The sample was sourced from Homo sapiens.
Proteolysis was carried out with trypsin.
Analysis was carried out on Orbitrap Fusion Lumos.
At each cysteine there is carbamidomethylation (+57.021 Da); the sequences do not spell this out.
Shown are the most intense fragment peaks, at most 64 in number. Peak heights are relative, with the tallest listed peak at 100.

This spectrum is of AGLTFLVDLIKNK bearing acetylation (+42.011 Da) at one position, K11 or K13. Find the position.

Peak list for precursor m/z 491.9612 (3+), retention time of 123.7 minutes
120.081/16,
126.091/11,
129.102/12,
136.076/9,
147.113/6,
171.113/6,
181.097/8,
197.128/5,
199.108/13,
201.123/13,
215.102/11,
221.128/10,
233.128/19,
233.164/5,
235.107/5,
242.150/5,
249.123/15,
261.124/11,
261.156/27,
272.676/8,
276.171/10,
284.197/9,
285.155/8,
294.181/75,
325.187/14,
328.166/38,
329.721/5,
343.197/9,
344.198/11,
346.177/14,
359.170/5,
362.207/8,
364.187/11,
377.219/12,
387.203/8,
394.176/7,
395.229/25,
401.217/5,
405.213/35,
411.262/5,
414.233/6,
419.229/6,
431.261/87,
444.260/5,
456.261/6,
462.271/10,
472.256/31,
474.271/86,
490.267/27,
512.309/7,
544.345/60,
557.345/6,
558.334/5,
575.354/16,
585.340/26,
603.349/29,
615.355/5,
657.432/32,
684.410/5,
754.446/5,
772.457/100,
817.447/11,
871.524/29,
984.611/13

Compatible with y1 at 147.113 and y2 at 261.156: K11. Not compatible: K13. Site: K11. Peptide: AGLTFLVDLIK(+42.01)NK.

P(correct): 90%
Peak labels:
147.113: y1 +K
261.156: y2 +N
431.261: y3 +K(+42.01)
544.345: y4 +I
272.676: y4 2+
657.432: y5 +L
772.457: y6 +D
871.524: y7 +V
984.611: y8 +L
242.150: b3 +AGL
343.197: b4 +T
490.267: b5 +F
603.349: b6 +L
817.447: b8 +VD
129.102: y1-H2O
414.233: y3-NH3
754.446: y6-H2O
325.187: b4-H2O
472.256: b5-H2O
585.340: b6-H2O
684.410: b7-H2O
462.271: a5
575.354: a6
171.113: internal GL
215.102: internal VD
221.128: internal TF-CO
249.123: internal TF
284.197: internal IK(+42.01)
285.155: internal K(+42.01)N
344.198: internal LTF-H2O
362.207: internal LTF
419.229: internal GLTF
512.309: internal DLIK(+42.01)
120.081: Imm-F
126.091: Imm-K(ac)-NH3